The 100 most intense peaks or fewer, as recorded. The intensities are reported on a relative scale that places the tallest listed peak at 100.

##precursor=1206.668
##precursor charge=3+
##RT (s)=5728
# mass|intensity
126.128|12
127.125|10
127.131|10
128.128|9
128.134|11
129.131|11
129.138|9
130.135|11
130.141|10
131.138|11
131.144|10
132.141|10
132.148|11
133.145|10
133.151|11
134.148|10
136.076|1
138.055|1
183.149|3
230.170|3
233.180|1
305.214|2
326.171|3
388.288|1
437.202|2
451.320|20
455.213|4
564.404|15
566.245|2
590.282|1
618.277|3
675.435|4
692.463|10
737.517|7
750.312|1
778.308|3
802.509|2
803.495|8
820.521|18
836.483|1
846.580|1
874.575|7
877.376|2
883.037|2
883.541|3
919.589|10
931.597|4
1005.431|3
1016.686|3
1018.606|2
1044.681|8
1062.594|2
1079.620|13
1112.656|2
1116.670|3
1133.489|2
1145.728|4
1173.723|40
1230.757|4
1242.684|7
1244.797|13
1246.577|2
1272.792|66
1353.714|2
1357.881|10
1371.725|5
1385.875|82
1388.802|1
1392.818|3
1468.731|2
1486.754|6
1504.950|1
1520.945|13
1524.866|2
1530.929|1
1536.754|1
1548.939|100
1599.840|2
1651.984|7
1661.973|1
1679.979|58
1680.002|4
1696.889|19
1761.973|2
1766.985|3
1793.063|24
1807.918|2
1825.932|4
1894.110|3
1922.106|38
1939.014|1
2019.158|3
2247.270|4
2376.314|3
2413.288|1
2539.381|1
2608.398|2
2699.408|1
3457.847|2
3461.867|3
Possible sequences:
#1 [TMTpro]-K[TMTpro]HGLEVIYMIEPIDEYC[Carbamidomethyl]VQQLK[TMTpro] (confident)
PTMs: a TMTpro tag on the N-terminus, a TMTpro tag on K1, carbamidomethylation on C17 and a TMTpro tag on K22
Molecular formula: C146[13C]21H268N32[15N]6O45S2
Calculated monoisotopic mass: 3616.9819 Da
Explained intensity: 92%
Bond coverage: 21 of 21
Annotation:
mz,ion
1548.939,b8
1385.875,b7
1272.792,b6
1679.979,b9
1173.723,b5
1922.106,b11
1793.063,b10
451.320,y1
1696.889,y11
820.521,y4
564.404,y2
1079.620,y6
1520.945,a8
1244.797,a6
126.128,reporter
128.134,reporter
131.138,reporter
129.131,reporter
130.135,reporter
133.151,reporter
132.148,reporter
127.131,reporter
130.141,reporter
1357.881,a7
132.141,reporter
127.125,reporter
919.589,y5
692.463,y3
133.145,reporter
131.144,reporter
134.148,reporter
128.128,reporter
129.138,reporter
1044.681,b4
803.495,y4-NH3
1651.984,a9
737.517,b1
1242.684,y7
874.575,b2
1486.754,y9
1371.725,y8
455.213,int. EPID
675.435,y3-NH3
2247.270,b14
1145.728,a5
931.597,b3
1825.932,y12
326.171,int. PID
1016.686,a4
2376.314,b15
778.308,int. PIDEYC[Carbamidomethyl]
618.277,int. PIDEY
2019.158,b12
1894.110,a11
802.509,y4-H2O
305.214,cleaved tag
1353.714,y8-H2O
1062.594,y6-NH3
1468.731,y9-H2O
1807.918,y12-H2O
1599.840,y10
1530.929,b8-H2O
1661.973,b9-H2O
1939.014,y13
846.580,a2
136.076,immonium Y
2699.408,b17
2539.381,b16

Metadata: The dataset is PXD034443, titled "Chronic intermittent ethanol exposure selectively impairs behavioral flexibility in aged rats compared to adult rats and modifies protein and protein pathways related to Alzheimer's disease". Organism: Rattus norvegicus. The sample: material: hippocampus; time: young adult (8 weeks old at start); tmt mix: ethanol gavage and water gavage rats; fraction: 7. The protein sample was treated with trypsin for digestion. These spectra were measured on Q Exactive HF.